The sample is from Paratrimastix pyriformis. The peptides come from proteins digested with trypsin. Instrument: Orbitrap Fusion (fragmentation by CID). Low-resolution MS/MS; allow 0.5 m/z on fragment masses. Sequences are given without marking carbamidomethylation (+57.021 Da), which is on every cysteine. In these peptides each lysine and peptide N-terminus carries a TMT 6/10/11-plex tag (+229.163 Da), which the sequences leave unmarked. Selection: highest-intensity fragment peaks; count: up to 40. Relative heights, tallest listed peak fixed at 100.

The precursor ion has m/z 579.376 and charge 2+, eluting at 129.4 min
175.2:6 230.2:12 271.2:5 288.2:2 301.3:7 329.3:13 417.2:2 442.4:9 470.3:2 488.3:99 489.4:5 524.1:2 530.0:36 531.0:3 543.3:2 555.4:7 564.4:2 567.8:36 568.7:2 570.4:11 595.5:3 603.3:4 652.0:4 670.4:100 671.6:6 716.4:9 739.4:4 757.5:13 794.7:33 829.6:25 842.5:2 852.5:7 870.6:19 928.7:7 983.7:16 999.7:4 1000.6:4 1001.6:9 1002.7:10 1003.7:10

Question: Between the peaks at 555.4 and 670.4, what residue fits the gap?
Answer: The observed gap, 115.0, agrees with the residue mass of aspartate (D), 115.0.

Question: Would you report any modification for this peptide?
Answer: None.

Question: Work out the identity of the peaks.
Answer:
y1 +R	175.2
y2 +L	288.2
y4 +SI	488.3
y5 +D	603.3
y6 +L	716.4
y7 +L	829.6
b1 +V	329.3
b2 +L	442.4
b3 +L	555.4
b4 +D	670.4
b5 +S	757.5
b6 +I	870.6
b7 +L	983.7
y2-17	271.2
y4-18	470.3
b5-18	739.4
b6-18	852.5
a1	301.3
p-18^2	570.4
y4 M+1	489.4

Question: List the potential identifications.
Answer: VLLDSILR [0.99]

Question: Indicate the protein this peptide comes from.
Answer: Nudix hydrolase domain-containing protein (PAPYR_6204, A0ABQ8UFN4), residues 156 to 163.